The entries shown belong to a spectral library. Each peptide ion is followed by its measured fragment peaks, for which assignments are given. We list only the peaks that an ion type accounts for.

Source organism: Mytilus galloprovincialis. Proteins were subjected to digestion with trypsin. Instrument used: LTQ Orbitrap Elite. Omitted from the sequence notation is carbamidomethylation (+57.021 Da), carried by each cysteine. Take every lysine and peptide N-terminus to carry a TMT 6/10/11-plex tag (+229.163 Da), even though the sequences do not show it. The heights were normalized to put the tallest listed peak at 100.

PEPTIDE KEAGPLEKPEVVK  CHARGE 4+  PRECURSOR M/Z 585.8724
> 230.1698; 75% (cleaved tag)
> 376.2755; 37% (y1)
> 475.3453; 20% (y2)
> 574.4131; 22% (y3)
> 592.3549; 6% (b7 2+)
> 688.4756; 6% (a2)
> 703.4541; 10% (y4)
> 716.4647; 13% (b2)
> 787.5027; 8% (b3)
> 800.5068; 100% (y5)
> 844.5265; 11% (b4)
> 1183.6959; 17% (b7)
Chance of being right: 0.99

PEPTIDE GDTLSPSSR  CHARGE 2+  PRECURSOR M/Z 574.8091
> 112.0869; 10% (immonium R-NH3)
> 175.1190; 63% (y1)
> 230.1702; 58% (cleaved tag)
> 245.1245; 14% (y2-NH3)
> 262.1507; 6% (y2)
> 332.1557; 6% (y3-NH3)
> 402.2188; 34% (b2)
> 429.2097; 40% (y4-NH3)
> 446.2368; 18% (y4)
> 475.2730; 10% (a3)
> 503.2667; 52% (b3)
> 516.2400; 7% (y5-NH3)
> 533.2675; 23% (y5)
> 588.3547; 16% (a4)
> 616.3511; 74% (b4)
> 646.3500; 11% (y6)
> 675.3875; 28% (a5)
> 685.3717; 29% (b5-H2O)
> 703.3826; 100% (b5)
> 729.3847; 5% (y7-H2O)
> 747.4006; 98% (y7)
> 862.4237; 10% (y8)
> 887.4637; 12% (b7)
> 1148.6090; 37% (parent)
Chance of being right: 0.99